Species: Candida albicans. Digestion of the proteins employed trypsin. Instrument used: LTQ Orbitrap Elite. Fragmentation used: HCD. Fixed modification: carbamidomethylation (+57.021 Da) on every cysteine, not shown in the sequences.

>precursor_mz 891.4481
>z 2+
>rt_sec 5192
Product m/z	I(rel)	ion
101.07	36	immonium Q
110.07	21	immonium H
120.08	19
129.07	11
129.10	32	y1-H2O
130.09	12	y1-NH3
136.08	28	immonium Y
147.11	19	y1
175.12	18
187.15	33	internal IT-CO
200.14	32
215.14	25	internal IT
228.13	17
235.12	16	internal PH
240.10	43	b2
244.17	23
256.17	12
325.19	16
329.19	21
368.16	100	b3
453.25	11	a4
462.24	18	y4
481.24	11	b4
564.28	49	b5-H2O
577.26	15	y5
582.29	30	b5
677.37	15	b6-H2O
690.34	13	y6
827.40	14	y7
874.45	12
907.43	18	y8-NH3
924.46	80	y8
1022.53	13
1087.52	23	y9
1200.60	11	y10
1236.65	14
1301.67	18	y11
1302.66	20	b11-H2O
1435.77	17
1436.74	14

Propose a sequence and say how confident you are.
{"[Gln->pyro-Glu]-QQQITLYPHLDSNNK": "almost certain"}

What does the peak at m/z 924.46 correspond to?
That peak, m/z 924.46, is y8: the last 8 residues (PHLDSNNK), charge 1+.

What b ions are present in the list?
b2, b3, b4 and b5.

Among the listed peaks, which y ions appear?
y1, y4, y5, y6, y7, y8, y9, y10 and y11.

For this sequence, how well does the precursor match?
The error is +4.1 ppm, given a calculated m/z of 891.4445.